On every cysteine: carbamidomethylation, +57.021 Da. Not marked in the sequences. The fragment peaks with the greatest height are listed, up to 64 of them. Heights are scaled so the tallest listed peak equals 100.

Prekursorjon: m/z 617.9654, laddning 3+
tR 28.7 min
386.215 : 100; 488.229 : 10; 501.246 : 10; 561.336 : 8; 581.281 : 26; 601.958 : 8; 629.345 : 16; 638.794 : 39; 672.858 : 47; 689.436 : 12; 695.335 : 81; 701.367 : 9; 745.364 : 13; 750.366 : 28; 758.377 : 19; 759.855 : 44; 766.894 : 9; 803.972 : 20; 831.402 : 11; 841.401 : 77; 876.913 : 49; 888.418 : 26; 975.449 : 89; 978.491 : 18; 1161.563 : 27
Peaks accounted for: 386.215 [y3 +PNR]; 501.246 [y4 +D]; 629.345 [y5 +K]; 831.402 [y7 +SD]; 888.418 [y8 +G]; 975.449 [y9 +S]; 488.229 [y9++]; 1161.563 [y11 +SV]; 581.281 [y11++]; 638.794 [y12++ +D]; 695.335 [y13++ +L]; 759.855 [y14++ +E]; 841.401 [y15++ +Y]; 876.913 [y16++ +A]
Proposed peptide: VAYELDSVSGSDKDPNR
Est. probability: 99%
Not ruled out: n/a
PTMs: none
Formula: C77H122N22O31
Mass error: +5.3 ppm
Backbone bonds with an ion: 12 of 16
Neutral mass: 1850.874 Da
Order not fixed by the main ion series: S7-V8, S11-D12, P15-R17

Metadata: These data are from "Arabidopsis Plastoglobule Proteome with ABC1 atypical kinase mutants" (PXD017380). This one is from Arabidopsis thaliana. Sample details: strain: Col-0; time: 2.5 weeks growth; medium: soil, 16 hour photoperiod. Protease: trypsin. The mass spectrometer was Q Exactive.